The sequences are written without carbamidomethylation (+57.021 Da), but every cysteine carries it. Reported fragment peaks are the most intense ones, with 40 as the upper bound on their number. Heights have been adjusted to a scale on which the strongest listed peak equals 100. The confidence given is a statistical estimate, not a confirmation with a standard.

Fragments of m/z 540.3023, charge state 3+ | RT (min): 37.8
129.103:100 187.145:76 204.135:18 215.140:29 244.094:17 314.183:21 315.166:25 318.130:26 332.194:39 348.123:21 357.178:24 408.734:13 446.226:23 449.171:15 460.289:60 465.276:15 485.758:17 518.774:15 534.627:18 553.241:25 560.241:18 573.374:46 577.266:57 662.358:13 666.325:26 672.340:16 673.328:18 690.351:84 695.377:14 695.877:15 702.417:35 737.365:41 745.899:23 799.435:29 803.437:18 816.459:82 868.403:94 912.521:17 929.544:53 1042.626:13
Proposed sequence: KTTDMILNEIKQGK
Assignment confidence: confident, 99%
Modifications: none | Theoretical neutral mass: 1617.8760 Da | Intensity explained: 75% | Taxon: Homo sapiens | Neutral mass: 1617.885 Da | Stretches of unproven order: T3-D4, G13-K14
Fragment annotation: y2 (204.135); y3 (332.194); y4 (460.289); y5 (573.374); y6 (702.417); y7 (816.459); y7²⁺ (408.734); y8 (929.544); y8²⁺ (465.276); y9 (1042.626); y12²⁺ (695.377); y13²⁺ (745.899); b4 (446.226); b5 (577.266); b6 (690.351); b7 (803.437); y1-H2O (129.103); y3-H2O (314.183); y3-NH3 (315.166); y7-NH3 (799.435); y8-NH3 (912.521); b5-NH3 (560.241); b6-H2O (672.340); b6-NH3 (673.328); a6 (662.358); precursor-NH3³⁺ (534.627); internal NE (244.094); internal TTD (318.130); internal TDM (348.123); internal LNE (357.178); internal TTDM (449.171); y12²⁺ M+1 (695.877)

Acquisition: Species sampled: Homo sapiens. For digestion, trypsin was used. Fragmentation was done with HCD.